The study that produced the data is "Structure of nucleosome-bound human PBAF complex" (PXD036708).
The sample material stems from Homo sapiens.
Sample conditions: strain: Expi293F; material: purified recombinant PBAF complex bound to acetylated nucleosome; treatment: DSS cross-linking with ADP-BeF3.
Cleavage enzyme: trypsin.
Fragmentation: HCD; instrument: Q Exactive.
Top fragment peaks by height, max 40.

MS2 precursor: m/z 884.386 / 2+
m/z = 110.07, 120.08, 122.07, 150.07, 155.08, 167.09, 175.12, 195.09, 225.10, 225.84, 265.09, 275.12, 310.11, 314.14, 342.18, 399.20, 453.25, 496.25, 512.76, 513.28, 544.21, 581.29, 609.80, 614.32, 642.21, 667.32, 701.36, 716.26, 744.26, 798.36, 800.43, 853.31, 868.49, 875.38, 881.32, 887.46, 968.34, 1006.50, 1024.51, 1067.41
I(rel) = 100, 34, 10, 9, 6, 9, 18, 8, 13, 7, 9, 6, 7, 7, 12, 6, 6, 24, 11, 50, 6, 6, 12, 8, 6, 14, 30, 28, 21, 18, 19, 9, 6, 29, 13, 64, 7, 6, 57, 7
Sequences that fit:
1. GDFDDGHHSVSTPGPSR: confident, 99%
Modified residues: none; Theoretical neutral mass: 1766.7608 Da; Bonds covered: 11 of 16; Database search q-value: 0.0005; Protein match: Protein polybromo-1 (PBRM1, Q86U86); Protein positions: 17-33; Observed mass: 1766.757 Da
Annotated peaks:
imm. H: 110.07
y9: 887.46
y10: 1024.51
y5: 513.28
imm. F: 120.08
y7: 701.36
prec-H2O++: 875.38
a7: 716.26
y5-NH3: 496.25
b7: 744.26
y8: 800.43
y15++: 798.36
y1: 175.12
y13++: 667.32
b8: 881.32
int(HS): 225.10
y3-NH3: 342.18
y12++: 609.80
y10++: 512.76
a8: 853.31
int(GH-CO): 167.09
int(GH): 195.09
y6: 614.32
b9: 968.34
int(DGH): 310.11
b10: 1067.41
y4-NH3: 399.20
int(HH): 275.12
y11++: 581.29
y10-H2O: 1006.50
int(PG): 155.08